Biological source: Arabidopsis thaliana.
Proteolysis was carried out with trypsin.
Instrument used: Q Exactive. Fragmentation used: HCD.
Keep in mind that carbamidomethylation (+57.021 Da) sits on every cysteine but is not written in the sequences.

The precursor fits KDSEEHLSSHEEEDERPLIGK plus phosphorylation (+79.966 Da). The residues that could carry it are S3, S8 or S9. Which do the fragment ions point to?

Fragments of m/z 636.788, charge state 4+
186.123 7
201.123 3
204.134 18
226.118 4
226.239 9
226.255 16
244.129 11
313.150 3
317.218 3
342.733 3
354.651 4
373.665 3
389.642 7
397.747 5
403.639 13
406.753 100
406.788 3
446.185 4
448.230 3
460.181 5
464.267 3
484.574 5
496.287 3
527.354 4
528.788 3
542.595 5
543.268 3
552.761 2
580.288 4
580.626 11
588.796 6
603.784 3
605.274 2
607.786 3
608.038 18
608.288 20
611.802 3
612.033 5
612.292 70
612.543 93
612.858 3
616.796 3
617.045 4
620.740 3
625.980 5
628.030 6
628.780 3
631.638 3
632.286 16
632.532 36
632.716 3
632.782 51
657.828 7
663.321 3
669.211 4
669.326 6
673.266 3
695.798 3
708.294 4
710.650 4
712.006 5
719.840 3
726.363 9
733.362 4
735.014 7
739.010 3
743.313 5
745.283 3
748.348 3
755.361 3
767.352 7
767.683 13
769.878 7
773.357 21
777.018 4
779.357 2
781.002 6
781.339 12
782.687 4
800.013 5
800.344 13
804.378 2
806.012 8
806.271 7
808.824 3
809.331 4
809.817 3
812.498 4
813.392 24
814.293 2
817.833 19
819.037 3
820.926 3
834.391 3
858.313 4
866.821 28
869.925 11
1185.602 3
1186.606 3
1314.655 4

site: S3 | peptide: KDS[Phospho]EEHLSSHEEEDERPLIGK. b6++ at 403.639, y14++ at 813.392 and y15++ at 869.925 can be matched with the modification on S3, but not with it on S8. The ions b6++ at 403.639, y14++ at 813.392 and y15++ at 869.925 fit S3 and not S9.

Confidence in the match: 99%
Annotation:
204.134: y2+ +GK
317.218: y3+ +I
527.354: y5+ +PL
812.498: y7+ +ER
406.753: y7++
464.267: y8++ +D
528.788: y9++ +E
1185.602: y10+ +E
1314.655: y11+ +E
657.828: y11++
726.363: y12++ +H
484.574: y12+++
769.878: y13++ +S
813.392: y14++ +S
542.595: y14+++
869.925: y15++ +L
580.288: y15+++
625.980: y16+++ +H
712.006: y18+++ +EE
767.683: y19+++ +S[Phospho]
806.012: y20+++ +D
244.129: b2+ +KD
669.211: b5+ +S[Phospho]EE
806.271: b6+ +H
403.639: b6++
460.181: b7++ +L
866.821: b14++
673.266: b16+++ +ER
743.313: b18+++ +PL
781.002: b19+++ +I
800.013: b20+++ +G
186.123: y2-H2O+
397.747: y7-H2O++
804.378: y14-H2O++
226.118: b2-H2O+
313.150: b3-H3PO4+
708.294: b6-H3PO4+
354.651: b6-H3PO4++
695.798: b12-H3PO4++
817.833: b14-H3PO4++
858.313: b14-NH3++
612.292: precursor-H3PO4++++
632.286: precursor-H2O++++
632.532: precursor-NH3++++
201.123: internal LS
496.287: internal ERPL
612.543: precursor-H3PO4++++ 13C
632.782: precursor-NH3++++ 13C
781.339: b19+++ 13C
800.344: b20+++ 13C
1186.606: y10+ 13C